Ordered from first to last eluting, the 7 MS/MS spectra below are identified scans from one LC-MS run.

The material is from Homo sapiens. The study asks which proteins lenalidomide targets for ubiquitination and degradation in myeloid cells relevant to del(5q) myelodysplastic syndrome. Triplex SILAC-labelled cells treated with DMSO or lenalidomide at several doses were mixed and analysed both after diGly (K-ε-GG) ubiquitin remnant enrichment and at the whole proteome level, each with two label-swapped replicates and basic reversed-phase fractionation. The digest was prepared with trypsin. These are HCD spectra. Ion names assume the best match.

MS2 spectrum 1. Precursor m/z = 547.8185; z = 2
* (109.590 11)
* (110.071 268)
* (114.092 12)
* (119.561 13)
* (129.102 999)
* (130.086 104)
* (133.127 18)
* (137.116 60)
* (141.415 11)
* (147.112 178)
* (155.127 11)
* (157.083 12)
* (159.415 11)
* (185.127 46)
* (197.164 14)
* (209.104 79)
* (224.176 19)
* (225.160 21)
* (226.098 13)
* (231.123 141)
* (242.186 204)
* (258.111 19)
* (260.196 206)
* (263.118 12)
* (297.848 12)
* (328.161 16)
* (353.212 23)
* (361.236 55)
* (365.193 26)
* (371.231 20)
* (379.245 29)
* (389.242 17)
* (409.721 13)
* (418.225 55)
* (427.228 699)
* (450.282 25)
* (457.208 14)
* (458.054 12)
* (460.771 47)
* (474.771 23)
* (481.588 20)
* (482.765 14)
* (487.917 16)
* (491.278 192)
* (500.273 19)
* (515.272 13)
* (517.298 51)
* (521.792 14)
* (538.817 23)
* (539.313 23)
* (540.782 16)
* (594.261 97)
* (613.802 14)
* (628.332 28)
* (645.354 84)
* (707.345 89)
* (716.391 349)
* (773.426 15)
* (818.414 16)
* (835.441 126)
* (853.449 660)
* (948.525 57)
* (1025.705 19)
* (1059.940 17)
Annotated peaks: {"y1 +K": 147.11, "y2 +L": 260.20, "y3 +E": 389.24, "y4 +Q": 517.30, "y5 +Q": 645.35, "y6 +A": 716.39, "y7 +H": 853.45, "y7^2": 427.23, "y8^2 +K": 491.28, "b2 +LK": 242.19, "b3 +H": 379.25, "b4 +A": 450.28, "b7 +QQE": 835.44, "b7^2": 418.23, "b8 +L": 948.53, "b8^2": 474.77, "y1-H2O": 129.10, "y1-NH3": 130.09, "y3-H2O": 371.23, "y4-NH3": 500.27, "y5-NH3": 628.33, "y8-NH3^2": 482.77, "b2-H2O": 224.18, "b2-NH3": 225.16, "b3-H2O": 361.24, "b7-NH3": 818.41, "parent-H2O^2": 538.82, "parent-NH3^2": 539.31, "internal HA": 209.10, "internal AQQ": 328.16, "immonium H": 110.07}
Sequence: LKHAQQELK, probability 99%

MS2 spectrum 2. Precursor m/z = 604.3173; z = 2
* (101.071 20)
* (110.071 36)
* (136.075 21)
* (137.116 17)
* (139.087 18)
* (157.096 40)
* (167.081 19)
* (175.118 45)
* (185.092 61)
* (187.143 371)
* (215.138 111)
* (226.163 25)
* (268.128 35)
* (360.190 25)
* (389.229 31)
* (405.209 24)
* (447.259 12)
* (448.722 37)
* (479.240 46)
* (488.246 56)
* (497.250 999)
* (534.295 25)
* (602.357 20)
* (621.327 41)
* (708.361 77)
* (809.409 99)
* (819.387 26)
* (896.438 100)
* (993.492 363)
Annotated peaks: {"y1 +R": 175.12, "y5": 534.30, "y6 +S": 621.33, "y7 +S": 708.36, "y8 +T": 809.41, "y8^2": 405.21, "y9 +S": 896.44, "y9^2": 448.72, "y10 +P": 993.49, "y10^2": 497.25, "b2 +TL": 215.14, "y10-H2O^2": 488.25, "a2": 187.14, "internal PS-CO": 157.10, "internal PS-H2O": 167.08, "internal PS": 185.09}
Sequence: TLPSTSSSGSKR, probability 99%

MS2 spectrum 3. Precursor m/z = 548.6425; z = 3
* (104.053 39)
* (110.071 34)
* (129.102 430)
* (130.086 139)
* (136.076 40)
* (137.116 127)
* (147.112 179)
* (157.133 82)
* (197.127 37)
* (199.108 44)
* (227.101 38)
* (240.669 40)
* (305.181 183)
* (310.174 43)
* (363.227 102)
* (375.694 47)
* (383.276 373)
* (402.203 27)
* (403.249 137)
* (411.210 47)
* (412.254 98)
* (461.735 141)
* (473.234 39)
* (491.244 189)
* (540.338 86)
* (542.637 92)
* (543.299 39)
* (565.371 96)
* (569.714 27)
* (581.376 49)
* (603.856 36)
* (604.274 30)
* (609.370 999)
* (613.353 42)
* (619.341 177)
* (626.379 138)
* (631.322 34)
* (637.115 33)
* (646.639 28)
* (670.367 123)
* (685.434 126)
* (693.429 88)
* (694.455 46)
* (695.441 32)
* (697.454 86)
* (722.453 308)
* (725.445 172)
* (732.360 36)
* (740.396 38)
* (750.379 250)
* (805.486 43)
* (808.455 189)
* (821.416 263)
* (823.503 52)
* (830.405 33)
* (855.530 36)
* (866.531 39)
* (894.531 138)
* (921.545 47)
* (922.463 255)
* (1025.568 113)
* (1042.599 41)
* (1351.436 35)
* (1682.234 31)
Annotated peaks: {"y1 +K": 147.11, "y3 +AS": 305.18, "y5 +AD": 491.24, "y6 +K": 619.34, "y6^2": 310.17, "y7 +M": 750.38, "y7^2": 375.69, "y8 +A": 821.42, "y8^2": 411.21, "y9 +T": 922.46, "y9^2": 461.74, "y12^2 +PEI": 631.32, "b3 +RII": 383.28, "b4^2 +P": 240.67, "b5 +E": 609.37, "b6 +I": 722.45, "b7 +T": 823.50, "b7^2": 412.25, "b8 +A": 894.53, "b9 +M": 1025.57, "b12^2 +KAD": 670.37, "y1-H2O": 129.10, "y1-NH3": 130.09, "y5-H2O": 473.23, "b7-H2O": 805.49, "b7-H2O^2": 403.25, "b11-H2O^2": 603.86, "b14-H2O^2": 740.40, "a5": 581.38, "a6": 694.46, "parent-H2O^3": 542.64, "internal PE-CO": 199.11, "internal PE": 227.10, "immonium M": 104.05}
Sequence: RIIPEITAMKADASK, probability 99%

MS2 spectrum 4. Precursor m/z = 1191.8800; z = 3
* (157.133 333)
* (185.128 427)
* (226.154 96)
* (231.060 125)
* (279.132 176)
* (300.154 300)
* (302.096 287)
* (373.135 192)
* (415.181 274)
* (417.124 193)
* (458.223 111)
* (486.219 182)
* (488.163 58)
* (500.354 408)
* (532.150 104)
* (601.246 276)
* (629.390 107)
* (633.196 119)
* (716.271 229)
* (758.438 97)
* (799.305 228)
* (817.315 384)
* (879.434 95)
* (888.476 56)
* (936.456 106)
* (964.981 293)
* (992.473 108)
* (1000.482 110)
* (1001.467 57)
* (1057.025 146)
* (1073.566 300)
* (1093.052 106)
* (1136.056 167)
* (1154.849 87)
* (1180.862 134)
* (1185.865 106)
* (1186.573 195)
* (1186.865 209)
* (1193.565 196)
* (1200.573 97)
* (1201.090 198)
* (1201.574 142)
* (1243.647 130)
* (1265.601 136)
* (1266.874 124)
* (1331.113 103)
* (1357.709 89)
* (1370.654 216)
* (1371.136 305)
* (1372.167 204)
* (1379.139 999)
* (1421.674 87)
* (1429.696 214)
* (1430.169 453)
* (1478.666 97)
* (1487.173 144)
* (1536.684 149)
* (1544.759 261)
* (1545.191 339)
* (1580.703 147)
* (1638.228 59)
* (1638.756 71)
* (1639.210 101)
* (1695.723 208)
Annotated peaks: {"y4": 500.35, "y5 +E": 629.39, "y6 +E": 758.44, "y8 +WE": 1073.57, "y10 +GI": 1243.65, "y11 +N": 1357.71, "y15^2": 879.43, "y16^2 +N": 936.46, "y17^2 +Q": 1000.48, "y18^2 +L": 1057.03, "y20^2 +SA": 1136.06, "y21^2 +E": 1200.57, "y24^2 +PME": 1379.14, "y25^2 +T": 1429.70, "y26^2 +D": 1487.17, "b2 +LA": 185.13, "b3 +D": 300.15, "b4 +D": 415.18, "b5 +A": 486.22, "b6 +D": 601.25, "b7 +D": 716.27, "b8 +T": 817.32, "y24-NH3^2": 1370.65, "y26-NH3^2": 1478.67, "b8-H2O": 799.31, "a2": 157.13, "a5": 458.22, "parent-H2O^3": 1185.87, "internal PK": 226.15, "internal DD": 231.06, "internal ADD": 302.10, "internal ADDA": 373.14, "internal DDAD": 417.12}
Sequence: LADDADDTPMEESALQNTNNANGIWEEEPKKK, probability 99%

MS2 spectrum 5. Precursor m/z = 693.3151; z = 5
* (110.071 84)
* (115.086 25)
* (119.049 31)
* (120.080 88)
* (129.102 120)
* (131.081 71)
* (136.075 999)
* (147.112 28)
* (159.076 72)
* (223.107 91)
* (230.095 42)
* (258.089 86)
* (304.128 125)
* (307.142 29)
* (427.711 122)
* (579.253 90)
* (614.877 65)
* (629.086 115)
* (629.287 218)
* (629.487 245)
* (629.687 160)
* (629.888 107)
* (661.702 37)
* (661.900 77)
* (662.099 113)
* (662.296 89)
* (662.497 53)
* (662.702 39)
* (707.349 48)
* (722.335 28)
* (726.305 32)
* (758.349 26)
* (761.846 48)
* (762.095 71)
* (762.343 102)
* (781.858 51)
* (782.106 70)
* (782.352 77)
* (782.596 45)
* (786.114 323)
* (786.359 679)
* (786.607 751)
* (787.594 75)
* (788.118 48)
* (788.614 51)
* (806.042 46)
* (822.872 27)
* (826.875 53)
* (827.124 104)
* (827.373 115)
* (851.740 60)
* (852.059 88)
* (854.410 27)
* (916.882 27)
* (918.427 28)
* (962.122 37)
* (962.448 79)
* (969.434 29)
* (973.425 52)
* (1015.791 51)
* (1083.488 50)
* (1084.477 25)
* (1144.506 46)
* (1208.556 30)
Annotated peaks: {"y1 +K": 147.11, "y2 +C[+57.0215]": 307.14, "y5 +NGT": 579.25, "y6 +K": 707.35, "y7 +F": 854.41, "y7^2": 427.71, "y8 +D": 969.43, "y9 +N": 1083.49, "y21^2": 1208.56, "y21^3": 806.04, "y22^3 +H": 851.74, "y24^3 +SL": 918.43, "y27^5 +PC[+57.0215]M": 629.09, "y28^5 +Y": 661.70, "b2 +AS": 159.08, "y1-H2O": 129.10, "b3-H2O": 304.13, "a2": 131.08, "internal PC[+57.0215]MSLH": 726.31, "immonium H": 110.07, "immonium F": 120.08, "immonium Y": 136.08, "y27^5 iso1": 629.29, "y27^5 iso2": 629.49, "y27^5 iso3": 629.69, "y28^5 iso1": 661.90, "y28^5 iso2": 662.10, "y28^5 iso3": 662.30}
Sequence: ASYPC[+57.0215]MSLHGGIDQYDRDSIINDFKNGTC[+57.0215]K, probability 90%

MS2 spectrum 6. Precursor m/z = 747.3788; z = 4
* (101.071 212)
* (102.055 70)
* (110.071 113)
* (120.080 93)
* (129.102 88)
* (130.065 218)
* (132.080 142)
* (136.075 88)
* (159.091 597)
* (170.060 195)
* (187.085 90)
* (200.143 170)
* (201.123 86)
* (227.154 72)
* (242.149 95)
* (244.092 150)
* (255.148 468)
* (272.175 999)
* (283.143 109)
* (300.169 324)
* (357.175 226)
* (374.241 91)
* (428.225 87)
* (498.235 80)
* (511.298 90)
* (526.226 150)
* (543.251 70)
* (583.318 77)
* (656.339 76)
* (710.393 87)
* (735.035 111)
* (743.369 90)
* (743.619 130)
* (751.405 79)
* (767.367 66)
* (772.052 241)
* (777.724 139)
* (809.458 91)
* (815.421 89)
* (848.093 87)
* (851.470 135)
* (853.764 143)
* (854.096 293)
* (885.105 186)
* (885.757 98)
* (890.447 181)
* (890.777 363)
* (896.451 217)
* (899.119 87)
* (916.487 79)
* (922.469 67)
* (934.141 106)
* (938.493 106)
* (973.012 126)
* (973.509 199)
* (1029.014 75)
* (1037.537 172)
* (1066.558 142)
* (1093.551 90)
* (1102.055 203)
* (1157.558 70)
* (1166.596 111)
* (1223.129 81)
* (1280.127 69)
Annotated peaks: {"y3 +NLK": 374.24, "y4 +H": 511.30, "y6 +AQ": 710.39, "y7 +V": 809.46, "y8 +E": 938.49, "y9 +Q": 1066.56, "y10^2 +V": 583.32, "y13^2 +KAH": 751.41, "y15^2 +SL": 851.47, "y17^2 +NE": 973.01, "y18^2 +E": 1037.54, "y19^2 +E": 1102.06, "y19^3": 735.04, "y20^3 +Q": 777.72, "y21^3 +L": 815.42, "y22^2 +D": 1280.13, "y22^3": 853.76, "y23^3 +Q": 896.45, "y24^3 +L": 934.14, "b2 +WL": 300.17, "b3 +Q": 428.23, "b4 +D": 543.25, "b5 +L": 656.34, "y1-H2O": 129.10, "y18-NH3^2": 1029.01, "y19-NH3^2": 1093.55, "y20-NH3^2": 1157.56, "b4-NH3": 526.23, "b6-NH3": 767.37, "a2": 272.18, "internal SL": 201.12, "internal LQ": 242.15, "internal QD": 244.09, "internal LQD": 357.18, "immonium Q": 101.07, "immonium E": 102.06, "immonium H": 110.07, "immonium W": 159.09, "y22^3 iso1": 854.10, "y17^2 iso1": 973.51}
Sequence: WLQDLQEENESLKAHVQEVAQHNLK, probability 99%

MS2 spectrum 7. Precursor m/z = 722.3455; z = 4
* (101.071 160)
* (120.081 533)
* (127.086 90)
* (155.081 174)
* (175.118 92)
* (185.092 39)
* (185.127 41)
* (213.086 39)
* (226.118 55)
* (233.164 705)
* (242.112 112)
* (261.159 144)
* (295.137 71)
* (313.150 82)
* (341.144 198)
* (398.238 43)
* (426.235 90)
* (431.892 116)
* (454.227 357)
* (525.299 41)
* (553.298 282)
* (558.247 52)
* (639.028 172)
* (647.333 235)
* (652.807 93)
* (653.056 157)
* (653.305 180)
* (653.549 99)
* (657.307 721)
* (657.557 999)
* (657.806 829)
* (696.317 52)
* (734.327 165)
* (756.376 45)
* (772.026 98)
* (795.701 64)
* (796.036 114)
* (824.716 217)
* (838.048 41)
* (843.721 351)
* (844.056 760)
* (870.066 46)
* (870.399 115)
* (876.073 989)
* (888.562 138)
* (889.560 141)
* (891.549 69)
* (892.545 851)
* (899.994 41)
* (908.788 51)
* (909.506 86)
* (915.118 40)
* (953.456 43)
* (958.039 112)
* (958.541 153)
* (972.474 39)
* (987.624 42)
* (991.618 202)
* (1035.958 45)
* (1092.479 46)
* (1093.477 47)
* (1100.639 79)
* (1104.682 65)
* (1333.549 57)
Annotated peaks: {"y1 +R": 175.12, "y9^2": 647.33, "y9^3": 431.89, "y16^3": 696.32, "y17^3 +N": 734.33, "y18^3 +L": 772.03, "y19^3 +A": 795.70, "y20^3 +S": 824.72, "y21^3 +G": 843.72, "y22^3 +P": 876.07, "y22^4": 657.31, "b2 +FI": 261.16, "b17^2": 953.46, "b21^3": 838.05, "y17-NH3^2": 1092.48, "a2": 233.16, "internal PGS": 242.11, "internal PGSA": 313.15, "internal PGSAL": 426.24, "immonium F": 120.08, "y22^4 iso1": 657.56, "y22^4 iso2": 657.81, "y19^3 iso1": 796.04, "y21^3 iso1": 844.06}
Sequence: FIPGSALNGMVEMMDRRPYWC[+57.0215]ISR, probability 90%